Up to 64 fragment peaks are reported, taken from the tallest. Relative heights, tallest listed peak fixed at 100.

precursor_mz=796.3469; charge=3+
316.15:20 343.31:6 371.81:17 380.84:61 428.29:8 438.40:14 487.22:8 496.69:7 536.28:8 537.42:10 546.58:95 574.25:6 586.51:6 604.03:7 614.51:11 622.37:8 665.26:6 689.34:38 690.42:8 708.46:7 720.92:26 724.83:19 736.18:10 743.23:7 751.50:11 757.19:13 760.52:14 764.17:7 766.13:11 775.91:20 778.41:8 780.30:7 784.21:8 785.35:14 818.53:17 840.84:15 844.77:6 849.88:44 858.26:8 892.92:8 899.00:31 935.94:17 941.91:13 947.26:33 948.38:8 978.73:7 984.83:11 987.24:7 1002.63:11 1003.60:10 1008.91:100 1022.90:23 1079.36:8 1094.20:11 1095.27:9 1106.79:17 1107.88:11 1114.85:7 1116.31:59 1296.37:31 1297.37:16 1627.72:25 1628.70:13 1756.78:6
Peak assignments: y6^2+ at 316.15; y7 +E at 760.52; y7^2+ at 380.84; y8^2+ +D at 438.40; y10^2+ +SE at 546.58; y11^2+ +D at 604.03; y13^2+ +FS at 720.92; y14^2+ +E at 785.35; y15^2+ +E at 849.88; y18^2+ +AC(+57.02)D at 1022.90; b1 +(+229.16)-I at 343.31; b4 +AC(+57.02)D at 689.34; b5 +E at 818.53; b6 +E at 947.26; b9 +FSD at 1296.37; b11^2+ +SE at 757.19; b12 +D at 1627.72; b13 +E at 1756.78; b18^2+ at 1106.79; y4-NH3 at 428.29; y7-NH3 at 743.23; y8-NH3 at 858.26; y10-H2O^2+ at 537.42; y15-H2O^2+ at 840.84; b4 M+1 at 690.42; b6 M+1 at 948.38; b9 M+1 at 1297.37; b12 M+1 at 1628.70
Putative peptide: (+229.16)-IAC(+57.02)DEEFSDSEDEGEGGRR
Confidence: 99%
Elemental formula: C92[13C]4H148N27[15N]O41S
Precursor mass error: +0.3 ppm
Intensity explained: 54%
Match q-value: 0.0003
Protein match: Histone deacetylase 2 (HDAC2, Q92769)
Residues the ladder does not order: A2-D4, F7-S8, S10-E11, G14-R18

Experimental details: Sample origin: Homo sapiens. Recorded for this sample: run type: fraction series; material: hiPSC-derived pancreatic endocrine cells and adult pancreatic islets (mixed in TMT pool); extract: basic pH reversed-phase peptide fraction. The sample was digested using trypsin. Tandem mass spectra were obtained on Orbitrap Fusion by means of CID fragmentation. Low-resolution MS/MS; allow 0.5 m/z on fragment masses.